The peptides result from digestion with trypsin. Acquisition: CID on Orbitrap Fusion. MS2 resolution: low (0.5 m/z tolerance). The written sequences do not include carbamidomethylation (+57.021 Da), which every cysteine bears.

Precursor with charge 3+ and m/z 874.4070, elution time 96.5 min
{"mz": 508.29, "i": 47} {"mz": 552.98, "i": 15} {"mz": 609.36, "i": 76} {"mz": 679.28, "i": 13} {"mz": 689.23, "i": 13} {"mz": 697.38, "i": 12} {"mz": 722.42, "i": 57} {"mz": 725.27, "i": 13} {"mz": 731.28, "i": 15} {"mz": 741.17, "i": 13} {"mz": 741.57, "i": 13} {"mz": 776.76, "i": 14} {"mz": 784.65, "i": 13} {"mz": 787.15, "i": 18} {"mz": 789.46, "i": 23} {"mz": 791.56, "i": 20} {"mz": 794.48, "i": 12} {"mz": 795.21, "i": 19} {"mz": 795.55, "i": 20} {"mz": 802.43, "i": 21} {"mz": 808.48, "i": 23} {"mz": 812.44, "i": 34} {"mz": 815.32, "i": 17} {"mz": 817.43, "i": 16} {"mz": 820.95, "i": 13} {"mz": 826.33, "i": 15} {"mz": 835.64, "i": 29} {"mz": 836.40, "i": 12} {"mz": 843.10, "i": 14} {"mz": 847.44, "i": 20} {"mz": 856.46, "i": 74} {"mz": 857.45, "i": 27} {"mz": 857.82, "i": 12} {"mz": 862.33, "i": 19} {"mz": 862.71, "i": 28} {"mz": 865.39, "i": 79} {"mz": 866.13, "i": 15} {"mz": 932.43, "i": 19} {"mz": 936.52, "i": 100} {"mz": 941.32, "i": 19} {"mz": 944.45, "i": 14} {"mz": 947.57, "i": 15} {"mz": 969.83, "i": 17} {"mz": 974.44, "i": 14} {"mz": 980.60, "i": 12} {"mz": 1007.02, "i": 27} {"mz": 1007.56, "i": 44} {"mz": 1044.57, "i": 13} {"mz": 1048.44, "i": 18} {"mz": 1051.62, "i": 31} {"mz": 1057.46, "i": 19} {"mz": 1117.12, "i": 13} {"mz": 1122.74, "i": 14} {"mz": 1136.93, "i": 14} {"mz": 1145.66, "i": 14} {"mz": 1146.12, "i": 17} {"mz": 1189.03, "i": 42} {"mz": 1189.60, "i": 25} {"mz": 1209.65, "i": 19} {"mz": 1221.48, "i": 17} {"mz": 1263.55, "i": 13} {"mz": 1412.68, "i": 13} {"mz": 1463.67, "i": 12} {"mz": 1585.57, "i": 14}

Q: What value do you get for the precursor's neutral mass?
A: 2620.199 Da, i.e. (m/z − 1.00728) × 3.

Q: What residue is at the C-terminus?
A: R (arginine).

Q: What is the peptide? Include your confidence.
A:
- MLSGPDGHPMCQTSADTLLTGLYR [0.99]

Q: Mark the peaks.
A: 508.29 = y4; 609.36 = y5; 722.42 = y6; 835.64 = y7; 856.46 = y15-18^2; 865.39 = y15^2; 936.52 = y8; 1007.02 = b19^2; 1048.44 = b20-18^2; 1051.62 = y9; 1057.46 = b20^2; 1117.12 = y20^2; 1122.74 = y10; 1145.66 = y21^2; 1189.03 = y22^2; 1209.65 = y11; 1412.68 = b13

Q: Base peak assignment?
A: Peak at m/z 936.52, assigned y8: the last 8 residues (TLLTGLYR), charge 1+.

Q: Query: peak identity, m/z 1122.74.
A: The peak at m/z 1122.74 is assigned to y10, which represents the last 10 residues (ADTLLTGLYR), charge 1+.

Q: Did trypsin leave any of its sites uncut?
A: No.

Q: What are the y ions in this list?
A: y4, y5, y6, y7, y8, y9, y10, y11, y15, y20, y21 and y22.